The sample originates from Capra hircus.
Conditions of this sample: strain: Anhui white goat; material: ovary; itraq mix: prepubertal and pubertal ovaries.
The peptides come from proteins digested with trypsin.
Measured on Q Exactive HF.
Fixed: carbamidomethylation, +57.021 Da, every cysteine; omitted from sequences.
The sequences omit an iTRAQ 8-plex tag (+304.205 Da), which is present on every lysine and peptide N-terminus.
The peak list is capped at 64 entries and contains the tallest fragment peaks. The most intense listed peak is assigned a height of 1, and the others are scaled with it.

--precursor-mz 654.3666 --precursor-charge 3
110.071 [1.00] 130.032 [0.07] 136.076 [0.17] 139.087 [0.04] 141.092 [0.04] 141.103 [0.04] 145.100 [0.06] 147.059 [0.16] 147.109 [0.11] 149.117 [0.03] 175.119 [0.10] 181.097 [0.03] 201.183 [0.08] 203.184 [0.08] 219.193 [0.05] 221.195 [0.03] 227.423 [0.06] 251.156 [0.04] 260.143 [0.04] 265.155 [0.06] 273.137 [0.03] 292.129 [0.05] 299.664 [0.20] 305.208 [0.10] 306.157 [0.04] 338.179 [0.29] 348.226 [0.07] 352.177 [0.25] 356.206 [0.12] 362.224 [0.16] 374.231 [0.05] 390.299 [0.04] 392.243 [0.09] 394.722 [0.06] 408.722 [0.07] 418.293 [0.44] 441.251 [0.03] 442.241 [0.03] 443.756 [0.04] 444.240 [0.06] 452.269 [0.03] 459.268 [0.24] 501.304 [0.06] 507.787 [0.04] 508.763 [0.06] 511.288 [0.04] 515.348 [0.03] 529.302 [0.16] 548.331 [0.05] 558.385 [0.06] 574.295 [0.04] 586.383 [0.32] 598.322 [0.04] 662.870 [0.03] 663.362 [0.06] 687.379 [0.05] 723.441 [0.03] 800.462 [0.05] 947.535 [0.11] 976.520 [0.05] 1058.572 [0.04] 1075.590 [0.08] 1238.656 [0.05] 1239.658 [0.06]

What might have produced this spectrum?
- LPAHYQFLLDQGVR (prob. 0.99)

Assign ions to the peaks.
110.071 → imm(H)
136.076 → imm(Y)
175.119 → y1
292.129 → int YQ
306.157 → int PAH
362.224 → b4²⁺
390.299 → a1
418.293 → b1
442.241 → y4-NH3
443.756 → b5²⁺
459.268 → y4
507.787 → b6²⁺
515.348 → b2
529.302 → y9-H2O²⁺
558.385 → a3
574.295 → y5
586.383 → b3
687.379 → y6
723.441 → b4
800.462 → y7
947.535 → y8
1058.572 → y9-NH3
1075.590 → y9
1238.656 → y10
1239.658 → y10 iso1

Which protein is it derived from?
Dual specificity phosphatase 23 (DUSP23, A0A8C2NIG2), residues 24 to 37.